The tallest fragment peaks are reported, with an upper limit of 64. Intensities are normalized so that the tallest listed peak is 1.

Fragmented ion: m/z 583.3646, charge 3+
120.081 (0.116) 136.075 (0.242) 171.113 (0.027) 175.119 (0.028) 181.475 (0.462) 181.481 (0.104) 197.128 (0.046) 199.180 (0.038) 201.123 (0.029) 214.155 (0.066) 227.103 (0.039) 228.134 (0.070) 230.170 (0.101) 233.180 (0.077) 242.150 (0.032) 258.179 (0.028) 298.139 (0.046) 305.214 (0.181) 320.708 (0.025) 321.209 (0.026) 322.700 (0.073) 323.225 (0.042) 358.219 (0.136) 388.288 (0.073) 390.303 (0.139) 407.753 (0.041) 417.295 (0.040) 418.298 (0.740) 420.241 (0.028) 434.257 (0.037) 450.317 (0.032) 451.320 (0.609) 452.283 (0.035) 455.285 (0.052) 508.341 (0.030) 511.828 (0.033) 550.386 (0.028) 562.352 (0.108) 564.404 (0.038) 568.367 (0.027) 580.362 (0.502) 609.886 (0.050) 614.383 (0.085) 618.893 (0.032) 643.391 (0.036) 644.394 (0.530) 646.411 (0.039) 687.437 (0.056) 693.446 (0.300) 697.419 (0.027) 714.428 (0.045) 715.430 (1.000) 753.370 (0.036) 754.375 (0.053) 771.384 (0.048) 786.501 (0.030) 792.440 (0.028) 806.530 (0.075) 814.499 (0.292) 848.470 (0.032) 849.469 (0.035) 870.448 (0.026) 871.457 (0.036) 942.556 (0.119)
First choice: [TMTpro]-LPEAVQLIEK[TMTpro] (99%)
Chemical formula: C68[13C]14H140N14[15N]4O22
Precursor mass error: -1.2 ppm
Bonds covered: 8 of 9
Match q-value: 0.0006
Assignments: internal AV 171.113, internal QL-CO 214.155, internal PE 227.103, internal VQ 228.134, internal QL 242.150, internal PEA 298.139, intact tag 305.214, a(1)+ 390.303, b(1)+ 418.298, y(1)+ 451.320, y(2)-H2O+ 562.352, y(2)+ 580.362, b(3)+ 644.394, a(4)+ 687.437, y(3)+ 693.446, b(4)-H2O+ 697.419, b(4)+ 715.430, a(5)+ 786.501, y(4)+ 806.530, b(5)+ 814.499, b(6)+ 942.556

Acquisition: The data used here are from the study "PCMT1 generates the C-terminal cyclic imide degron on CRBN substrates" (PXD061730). Organisms in this study: Homo sapiens and Mus musculus. Experimental condition: run type: fraction series; material: hippocampus; tmt channels: wild type and Crbn knockout mice (4 each); fraction: 14. Protease used: trypsin. The spectra come from Orbitrap Eclipse, and fragmentation was by HCD.